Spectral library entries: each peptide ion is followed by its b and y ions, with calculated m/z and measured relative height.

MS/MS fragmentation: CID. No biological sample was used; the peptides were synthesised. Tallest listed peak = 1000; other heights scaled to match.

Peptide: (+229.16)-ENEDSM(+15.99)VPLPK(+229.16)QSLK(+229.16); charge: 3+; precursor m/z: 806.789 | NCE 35
376.276  100 "y1"
579.884  1000 "y6^2+"
684.953  900 "y8^2+"
704.450  100 "y4"
717.325  600 "b4"
734.487  100 "y9^2+"
851.521  500 "y11^2+"
951.393  100 "b6"
1022.045  200 "b14^2+"
1050.461  300 "b7"
1158.761  300 "y6"
1260.598  200 "b9"
1368.898  200 "y8"

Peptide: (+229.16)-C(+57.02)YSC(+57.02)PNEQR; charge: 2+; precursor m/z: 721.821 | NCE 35
303.178  418 "y2"
390.201  200 "b1"
402.177  36 "y6^2+"
527.225  36 "y8^2+"
546.263  73 "y4"
553.264  218 "b2"
640.296  364 "b3"
643.316  582 "y5"
800.327  1000 "b4"
803.346  255 "y6"
890.378  473 "y7"
897.380  36 "b5"
1011.423  255 "b6"
1053.442  600 "y8"
1140.465  891 "b7"
1268.524  327 "b8"

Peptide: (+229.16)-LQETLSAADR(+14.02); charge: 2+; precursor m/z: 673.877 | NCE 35
189.135  30 "y1"
304.162  20 "y2"
343.254  170 "b1"
375.199  20 "y3"
446.236  30 "y4"
471.313  170 "b2"
502.754  10 "y9^2+"
533.268  80 "y5"
600.355  250 "b3"
646.352  110 "y6"
701.403  190 "b4"
747.400  310 "y7"
814.487  210 "b5"
876.442  210 "y8"
901.519  170 "b6"
972.556  110 "b7"
1004.501  400 "y9"
1043.593  190 "b8"
1158.620  1000 "b9"

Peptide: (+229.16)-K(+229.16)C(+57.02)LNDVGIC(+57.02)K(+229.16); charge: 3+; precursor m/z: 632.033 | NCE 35
374.233  20 "b2^2+"
376.276  50 "y1"
430.775  40 "b3^2+"
487.797  70 "b4^2+"
536.306  190 "y2"
545.310  1000 "b5^2+"
587.428  20 "b1"
594.844  250 "b6^2+"
623.355  110 "b7^2+"
649.390  40 "y3"
679.897  150 "b8^2+"
706.412  230 "y4"
759.912  30 "b9^2+"
805.480  200 "y5"
860.543  30 "b3"
920.507  20 "y6"
1034.550  20 "y7"
1089.613  20 "b5"

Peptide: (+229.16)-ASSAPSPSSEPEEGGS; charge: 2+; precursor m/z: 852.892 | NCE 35
301.207  20 "b1"
349.135  20 "y4"
388.239  20 "b2"
475.271  80 "b3"
546.308  400 "b4"
575.231  720 "y6"
643.361  10 "b5"
704.273  70 "y7"
730.393  500 "b6"
791.305  100 "y8"
914.478  110 "b8"
975.390  370 "y10"
1001.510  110 "b9"
1130.553  1000 "b10"
1159.475  280 "y12"
1230.512  40 "y13"
1317.544  10 "y14"
1356.648  40 "b12"
1404.576  20 "y15"
1485.691  30 "b13"

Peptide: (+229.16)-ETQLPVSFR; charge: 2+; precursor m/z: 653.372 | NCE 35
322.187  40 "y2"
359.213  270 "b1"
409.219  60 "y3"
460.260  120 "b2"
508.288  20 "y4"
588.319  670 "b3"
605.341  470 "y5"
701.403  1000 "b4"
718.425  190 "y6"
798.456  70 "b5"
846.483  170 "y7"
897.524  400 "b6"
947.531  590 "y8"
984.556  190 "b7"
1131.625  120 "b8"